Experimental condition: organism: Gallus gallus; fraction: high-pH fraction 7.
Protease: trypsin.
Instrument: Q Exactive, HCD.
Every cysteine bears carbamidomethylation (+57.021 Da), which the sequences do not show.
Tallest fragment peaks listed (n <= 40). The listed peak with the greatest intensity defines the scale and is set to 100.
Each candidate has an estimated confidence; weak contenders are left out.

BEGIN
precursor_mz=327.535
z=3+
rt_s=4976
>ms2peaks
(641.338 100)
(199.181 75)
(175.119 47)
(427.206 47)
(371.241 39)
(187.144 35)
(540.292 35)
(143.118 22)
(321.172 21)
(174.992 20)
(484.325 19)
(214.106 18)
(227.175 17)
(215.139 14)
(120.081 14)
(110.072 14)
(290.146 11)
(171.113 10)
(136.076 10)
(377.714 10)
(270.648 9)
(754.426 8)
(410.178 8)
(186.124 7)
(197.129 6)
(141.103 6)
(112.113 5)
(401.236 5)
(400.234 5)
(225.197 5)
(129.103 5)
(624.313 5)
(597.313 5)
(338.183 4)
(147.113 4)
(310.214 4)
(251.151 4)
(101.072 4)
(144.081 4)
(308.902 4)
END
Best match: LLITIHDR - confident
Molecular formula: C44H77N13O12
Calculated mass: 979.5815 Da
Bonds covered: 6 of 7
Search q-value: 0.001
Neutral mass: 979.583 Da
Peak annotations:
| m/z | ion |
|---|---|
| 641.34 | y5 |
| 199.18 | a2 |
| 175.12 | y1 |
| 427.21 | y3 |
| 187.14 | IT-CO internal |
| 540.29 | y4 |
| 321.17 | y5^2+ |
| 214.11 | y3^2+ |
| 227.18 | b2 |
| 215.14 | IT internal |
| 110.07 | imm H |
| 290.15 | y2 |
| 377.71 | y6^2+ |
| 270.65 | y4^2+ |
| 754.43 | y6 |
| 410.18 | y3-NH3 |
| 197.13 | IT-H2O internal |
| 624.31 | y5-NH3 |
| 251.15 | IH internal |